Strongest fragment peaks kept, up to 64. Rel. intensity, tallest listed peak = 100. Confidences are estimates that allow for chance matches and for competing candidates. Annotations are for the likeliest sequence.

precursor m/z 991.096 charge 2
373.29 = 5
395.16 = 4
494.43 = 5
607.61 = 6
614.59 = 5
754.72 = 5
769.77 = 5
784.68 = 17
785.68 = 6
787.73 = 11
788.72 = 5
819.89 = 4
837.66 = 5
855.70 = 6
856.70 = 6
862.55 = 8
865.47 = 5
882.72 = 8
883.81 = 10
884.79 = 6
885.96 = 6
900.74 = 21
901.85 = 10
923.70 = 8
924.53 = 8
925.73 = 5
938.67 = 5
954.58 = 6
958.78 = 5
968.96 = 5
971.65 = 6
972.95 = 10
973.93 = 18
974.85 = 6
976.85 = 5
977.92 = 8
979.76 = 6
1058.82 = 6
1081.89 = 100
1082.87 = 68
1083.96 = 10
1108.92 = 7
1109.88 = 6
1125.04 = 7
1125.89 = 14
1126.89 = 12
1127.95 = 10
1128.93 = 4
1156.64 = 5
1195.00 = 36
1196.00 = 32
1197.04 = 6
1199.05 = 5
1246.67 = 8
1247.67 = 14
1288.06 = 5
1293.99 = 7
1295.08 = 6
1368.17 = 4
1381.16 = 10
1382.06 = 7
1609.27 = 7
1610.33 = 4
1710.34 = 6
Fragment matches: 373.29 y(3), 614.59 y(6), 784.68 y(8), 1081.89 y(11), 1195.00 y(12), 1293.99 y(13), 1381.16 y(14), 787.73 b(7), 900.74 b(8), 1368.17 b(13), 1609.27 b(16), 1710.34 b(17), 769.77 b(7)-H2O, 882.72 b(8)-H2O, 883.81 b(8)-NH3, 979.76 b(9)-H2O, 785.68 y(8) iso1, 788.72 b(7) iso1, 884.79 b(8)-NH3 iso1, 901.85 b(8) iso1, 1082.87 y(11) iso1, 1196.00 y(12) iso1, 1295.08 y(13) iso1, 1382.06 y(14) iso1, 1610.33 b(16) iso1
Match: LLVFQSVLPSIGLGALTPR
P(correct): 99%
Elemental formula: C93H157N23O24
Cleavages seen: 8 of 18
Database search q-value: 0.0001
Neutral mass: 1980.177 Da
Stretches of unproven order: L1-Q5, P9-I11, G12-L13, G14-L16, P18-R19

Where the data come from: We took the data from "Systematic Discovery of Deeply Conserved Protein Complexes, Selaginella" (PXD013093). The biological material was derived from Selaginella moellendorffii. Co-fractionation mass spectrometry of a native protein extract from the spike moss Selaginella moellendorffii to discover conserved protein complexes. One extract from green tissue was separated by size exclusion chromatography and by a triple-column ion exchange series, and each fraction was analysed by LC-MS/MS. Digested with trypsin. The measurements were made on Orbitrap Fusion Lumos. The fragment scans are low resolution (about ±0.5 m/z).